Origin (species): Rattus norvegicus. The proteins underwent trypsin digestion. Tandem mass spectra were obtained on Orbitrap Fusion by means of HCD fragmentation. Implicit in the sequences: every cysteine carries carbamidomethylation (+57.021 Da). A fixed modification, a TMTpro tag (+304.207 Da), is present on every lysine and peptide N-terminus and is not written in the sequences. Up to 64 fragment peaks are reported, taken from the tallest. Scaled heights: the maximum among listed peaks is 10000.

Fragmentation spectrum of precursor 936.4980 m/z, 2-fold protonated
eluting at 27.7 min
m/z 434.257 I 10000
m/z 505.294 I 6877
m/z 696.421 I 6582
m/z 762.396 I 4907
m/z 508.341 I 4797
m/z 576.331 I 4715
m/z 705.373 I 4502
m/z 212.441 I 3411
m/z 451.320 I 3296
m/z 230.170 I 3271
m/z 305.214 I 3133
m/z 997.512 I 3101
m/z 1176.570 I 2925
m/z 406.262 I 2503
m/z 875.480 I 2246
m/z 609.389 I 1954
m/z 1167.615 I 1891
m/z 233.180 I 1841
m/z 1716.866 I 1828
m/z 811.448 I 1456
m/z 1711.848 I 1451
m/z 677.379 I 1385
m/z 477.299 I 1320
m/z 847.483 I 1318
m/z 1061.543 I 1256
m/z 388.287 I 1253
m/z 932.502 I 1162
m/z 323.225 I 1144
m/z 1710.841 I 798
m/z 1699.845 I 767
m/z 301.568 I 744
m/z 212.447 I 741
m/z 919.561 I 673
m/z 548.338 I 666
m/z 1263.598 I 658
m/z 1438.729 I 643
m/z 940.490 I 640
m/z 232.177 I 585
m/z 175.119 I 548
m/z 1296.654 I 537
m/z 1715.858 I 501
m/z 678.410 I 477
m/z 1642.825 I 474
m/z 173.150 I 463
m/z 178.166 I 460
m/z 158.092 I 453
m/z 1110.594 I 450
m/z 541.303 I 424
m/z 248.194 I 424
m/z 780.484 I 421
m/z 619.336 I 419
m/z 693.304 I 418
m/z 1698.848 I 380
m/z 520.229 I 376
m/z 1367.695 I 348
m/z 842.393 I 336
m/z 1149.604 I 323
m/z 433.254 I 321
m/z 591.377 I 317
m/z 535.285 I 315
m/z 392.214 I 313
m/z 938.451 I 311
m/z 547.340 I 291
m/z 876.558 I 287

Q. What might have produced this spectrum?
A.
* EAAEGLGEDSTGK, confident, 99%

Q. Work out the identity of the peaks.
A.
m/z 451.320: y1
m/z 508.341: y2
m/z 609.389: y3
m/z 696.421: y4
m/z 811.448: y5
m/z 940.490: y6
m/z 997.512: y7
m/z 1110.594: y8
m/z 1167.615: y9
m/z 1296.654: y10
m/z 1367.695: y11
m/z 1438.729: y12
m/z 434.257: b1
m/z 505.294: b2
m/z 576.331: b3
m/z 705.373: b4
m/z 762.396: b5
m/z 875.480: b6
m/z 932.502: b7
m/z 1061.543: b8
m/z 1176.570: b9
m/z 1263.598: b10
m/z 591.377: y3-H2O
m/z 678.410: y4-H2O
m/z 1149.604: y9-H2O
m/z 406.262: a1
m/z 477.299: a2
m/z 548.338: a3
m/z 677.379: a4
m/z 847.483: a6
m/z 305.214: intact tag

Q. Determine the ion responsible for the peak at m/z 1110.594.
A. Identity of m/z 1110.594: y8 - the last 8 residues (LGEDSTGK), charge 1+.

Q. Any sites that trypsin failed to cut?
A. Missed sites: 0.

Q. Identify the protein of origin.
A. CRACD like (Cracdl, A0A8I6AQQ3), residues 41 to 53.